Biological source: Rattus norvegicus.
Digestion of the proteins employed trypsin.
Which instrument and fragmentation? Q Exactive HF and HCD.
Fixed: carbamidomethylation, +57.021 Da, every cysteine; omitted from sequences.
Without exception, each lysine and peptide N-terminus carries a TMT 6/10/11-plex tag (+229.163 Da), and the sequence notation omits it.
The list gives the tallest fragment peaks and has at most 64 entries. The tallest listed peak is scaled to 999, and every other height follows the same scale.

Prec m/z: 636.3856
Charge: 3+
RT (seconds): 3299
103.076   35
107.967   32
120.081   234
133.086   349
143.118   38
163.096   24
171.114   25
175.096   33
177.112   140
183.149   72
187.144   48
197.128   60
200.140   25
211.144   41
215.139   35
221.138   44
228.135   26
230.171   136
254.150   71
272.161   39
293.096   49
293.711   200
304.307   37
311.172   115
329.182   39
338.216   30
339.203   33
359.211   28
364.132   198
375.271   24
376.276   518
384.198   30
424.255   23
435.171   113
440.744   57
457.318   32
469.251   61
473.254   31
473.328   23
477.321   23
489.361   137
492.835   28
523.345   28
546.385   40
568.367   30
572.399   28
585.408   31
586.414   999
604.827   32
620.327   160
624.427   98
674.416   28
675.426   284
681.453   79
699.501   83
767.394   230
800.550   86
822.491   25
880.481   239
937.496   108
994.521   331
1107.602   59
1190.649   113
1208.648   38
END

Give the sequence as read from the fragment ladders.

Precursor: m/z 636.3856; charge: 3+; neutral mass: 1906.135 Da.

y ladder, starting at 19.018 for water plus a proton, read from the C-terminus:
y1 376.276: +357.258 = K(+229.16)
y2 489.361: +113.085 = L/I
y3 586.414: +97.053 = P
y4 699.501: +113.087 = L/I
y5 800.550: +101.049 = T
From: last y ion; to: whole peptide (MH+); difference: 1106.59 = a gap, not read here

b ladder as read from the N-terminus, with a proton (1.007) as the base:
b1 359.211: +358.204 = E with the terminal +229.16
b2 473.254: +114.043 = N
b3 620.327: +147.073 = F
b4 767.394: +147.067 = F
b5 880.481: +113.087 = L/I
b6 937.496: +57.015 = G
b7 994.521: +57.025 = G
b8 1107.602: +113.081 = L/I
b9 1208.648: +101.046 = T

The peptide in the match is ENFFLGGITLPLK, at 1906.133 Da by calculation. These steps cannot tell L from I.

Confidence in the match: almost certain
Peak assignments: 120.08 = F immonium, 143.12 = LG-CO internal, 171.11 = LG internal, 183.15 = LP-CO internal, 187.14 = IT-CO internal, 197.13 = IT-H2O internal, 211.14 = LP internal, 215.14 = IT internal, 228.14 = LGG internal, 230.17 = intact tag, 254.15 = GIT-H2O internal, 272.16 = GIT internal, 293.71 = y3 2+, 329.18 = GGIT internal, 359.21 = b1, 376.28 = y1, 457.32 = y6 2+, 473.25 = b2, 477.32 = y7-NH3 2+, 489.36 = y2, 586.41 = y3, 620.33 = b3, 699.50 = y4, 767.39 = b4, 800.55 = y5, 880.48 = b5, 937.50 = b6, 994.52 = b7, 1107.60 = b8, 1190.65 = b9-H2O, 1208.65 = b9